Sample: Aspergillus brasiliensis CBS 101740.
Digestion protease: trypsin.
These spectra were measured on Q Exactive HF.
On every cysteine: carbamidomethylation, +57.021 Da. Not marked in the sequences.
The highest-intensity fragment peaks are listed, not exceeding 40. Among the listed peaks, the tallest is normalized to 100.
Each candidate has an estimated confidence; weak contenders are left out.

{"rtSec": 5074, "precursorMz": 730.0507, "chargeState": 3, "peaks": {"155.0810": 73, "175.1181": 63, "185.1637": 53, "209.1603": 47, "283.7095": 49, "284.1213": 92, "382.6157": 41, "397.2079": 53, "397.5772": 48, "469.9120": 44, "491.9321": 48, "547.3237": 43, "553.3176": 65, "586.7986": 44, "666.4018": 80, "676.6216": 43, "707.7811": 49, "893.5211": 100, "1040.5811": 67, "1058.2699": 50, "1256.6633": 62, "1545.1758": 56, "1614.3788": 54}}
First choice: GPEVLSTFTTDFGGILAGLHR
Confidence: 90%
Cleavages seen: 8 of 20
Source protein: VWFA domain-containing protein (ASPBRDRAFT_132023, A0A1L9UBC7)
Organism: Aspergillus brasiliensis
Order not fixed by the main ion series: G1-P2, V4-T9, T10-D11, G13-I15, A17-H20
Peaks accounted for: 155.0810 b2 | 175.1181 y1 | 284.1213 b3 | 553.3176 y5 | 666.4018 y6 | 893.5211 y9 | 1040.5811 y10 | 1256.6633 y12